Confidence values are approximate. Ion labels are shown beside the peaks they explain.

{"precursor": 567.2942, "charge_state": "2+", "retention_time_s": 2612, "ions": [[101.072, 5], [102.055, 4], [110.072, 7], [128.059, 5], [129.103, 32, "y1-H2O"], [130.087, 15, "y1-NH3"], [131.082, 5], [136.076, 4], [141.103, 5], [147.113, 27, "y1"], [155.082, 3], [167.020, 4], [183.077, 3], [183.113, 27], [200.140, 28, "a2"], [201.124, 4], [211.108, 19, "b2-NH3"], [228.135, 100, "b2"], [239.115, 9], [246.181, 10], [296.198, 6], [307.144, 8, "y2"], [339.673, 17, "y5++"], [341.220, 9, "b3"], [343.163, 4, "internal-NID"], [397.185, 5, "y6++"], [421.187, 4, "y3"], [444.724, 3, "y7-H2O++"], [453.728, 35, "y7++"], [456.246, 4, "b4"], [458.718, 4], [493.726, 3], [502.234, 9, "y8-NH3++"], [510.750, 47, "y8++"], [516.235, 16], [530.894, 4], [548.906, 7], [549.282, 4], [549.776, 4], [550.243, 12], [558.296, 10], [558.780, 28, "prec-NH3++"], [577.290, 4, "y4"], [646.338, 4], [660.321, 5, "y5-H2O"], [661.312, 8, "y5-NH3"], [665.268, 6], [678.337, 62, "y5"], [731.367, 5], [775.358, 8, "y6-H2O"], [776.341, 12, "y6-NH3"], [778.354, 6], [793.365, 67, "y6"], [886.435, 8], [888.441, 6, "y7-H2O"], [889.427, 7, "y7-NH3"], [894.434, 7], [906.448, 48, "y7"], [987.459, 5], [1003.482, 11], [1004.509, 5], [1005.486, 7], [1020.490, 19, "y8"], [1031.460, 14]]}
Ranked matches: {"LNIDTRNC[Carbamidomethyl]K": "99%"}
Chemical formula: C45H80N16O16S
Theoretical neutral mass: 1132.5659 Da
Mass error: +7.0 ppm
Explained intensity: 72%
Order not fixed by the main ion series: none

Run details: Species: Homo sapiens. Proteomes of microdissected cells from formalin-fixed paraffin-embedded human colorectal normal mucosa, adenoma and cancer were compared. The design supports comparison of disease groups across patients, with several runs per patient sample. Digest: trypsin. The experiment used HCD for fragmentation.